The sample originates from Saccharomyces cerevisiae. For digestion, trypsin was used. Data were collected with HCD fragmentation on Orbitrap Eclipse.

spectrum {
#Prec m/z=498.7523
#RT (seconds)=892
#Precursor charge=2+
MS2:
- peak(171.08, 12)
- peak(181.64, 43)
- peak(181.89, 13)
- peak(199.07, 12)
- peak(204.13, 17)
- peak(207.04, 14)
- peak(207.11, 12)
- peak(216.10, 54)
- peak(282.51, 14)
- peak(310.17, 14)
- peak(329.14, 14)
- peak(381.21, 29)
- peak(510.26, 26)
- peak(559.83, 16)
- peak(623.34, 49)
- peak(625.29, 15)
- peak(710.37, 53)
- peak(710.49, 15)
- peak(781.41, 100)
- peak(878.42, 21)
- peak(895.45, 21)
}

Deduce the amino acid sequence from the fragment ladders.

At charge 2+, a precursor m/z of 498.7523 gives a neutral mass of 995.490 Da.

From the C-terminus, the y series, with water plus one proton (19.018) as its origin:
y2 310.17: +291.15 = a gap that may be K + Y (this step gives no order)
y3 381.21: +71.04 = A
y4 510.26: +129.05 = E
y5 623.34: +113.08 = L/I
y6 710.37: +87.03 = S
y7 781.41: +71.04 = A
y8 895.45: +114.04 = N
Step from the final y ion to the whole peptide (MH+): 101.05 = T

Together the steps give TNASLEA[291.15], with each open stretch written as its mass. L is written for L/I.

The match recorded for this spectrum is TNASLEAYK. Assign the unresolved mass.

- YK: calculated 291.158, observed 291.15
Whole peptide: calculated 995.492 Da, measured 995.490.

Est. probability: 0.99
Fragment matches: 199.07 b2-17, 216.10 b2, 310.17 y2, 381.21 y3, 510.26 y4, 623.34 y5, 710.37 y6, 781.41 y7, 878.42 y8-17, 895.45 y8